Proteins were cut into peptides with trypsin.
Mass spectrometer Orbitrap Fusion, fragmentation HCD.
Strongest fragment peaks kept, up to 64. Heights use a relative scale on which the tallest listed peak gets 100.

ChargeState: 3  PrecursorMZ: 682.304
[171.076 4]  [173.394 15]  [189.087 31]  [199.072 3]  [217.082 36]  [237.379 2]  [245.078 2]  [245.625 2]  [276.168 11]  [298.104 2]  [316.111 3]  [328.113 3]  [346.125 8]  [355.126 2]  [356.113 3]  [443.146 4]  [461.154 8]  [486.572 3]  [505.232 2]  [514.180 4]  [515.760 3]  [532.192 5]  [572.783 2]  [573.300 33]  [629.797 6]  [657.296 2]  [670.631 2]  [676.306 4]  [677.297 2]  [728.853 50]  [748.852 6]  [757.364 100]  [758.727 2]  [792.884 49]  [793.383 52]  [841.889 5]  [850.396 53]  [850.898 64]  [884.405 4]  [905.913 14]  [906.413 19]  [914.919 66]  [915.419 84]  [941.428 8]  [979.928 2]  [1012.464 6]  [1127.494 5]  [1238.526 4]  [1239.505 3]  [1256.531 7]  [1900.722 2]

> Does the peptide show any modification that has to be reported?
None to report.

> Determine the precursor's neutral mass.
Neutral mass = 3 × (m/z − 1.00728) = 2043.890 Da.

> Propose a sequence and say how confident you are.
SEEDAGPTNNWRDPAETR (confidence 0.99)

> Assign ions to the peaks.
y13++ = 757.364 | y16++ isotope = 915.419 | y16++ = 914.919 | y15++ isotope = 850.898 | y15++ = 850.396 | y14++ isotope = 793.383 | y12++ = 728.853 | y14++ = 792.884 | b2 = 217.082 | y5 = 573.300 | a2 = 189.087 | y16-NH3++ = 906.413 | y16-H2O++ = 905.913 | y2 = 276.168 | b3 = 346.125 | b4 = 461.154 | y13-NH3++ = 748.852 | y10++ = 629.797 | b5 = 532.192 | y15-NH3++ = 841.889 | b5-H2O = 514.180 | parent-H2O+++ = 676.306 | b4-H2O = 443.146 | b2-H2O = 199.072 | b3-H2O = 328.113 | y8++ = 515.760 | y9++ = 572.783 | internal-ED = 245.078

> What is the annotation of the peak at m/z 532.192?
What appears at m/z 532.192 is b5, namely the first 5 residues (SEEDA), charge 1+.

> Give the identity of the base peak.
The peak at m/z 757.364 is the ion y13++, which here means the last 13 residues (GPTNNWRDPAETR), charge 2+.

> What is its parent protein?
Phosphoenolpyruvate carboxykinase [GTP] (pckG, A0A0D8FW99), residues 81 to 98.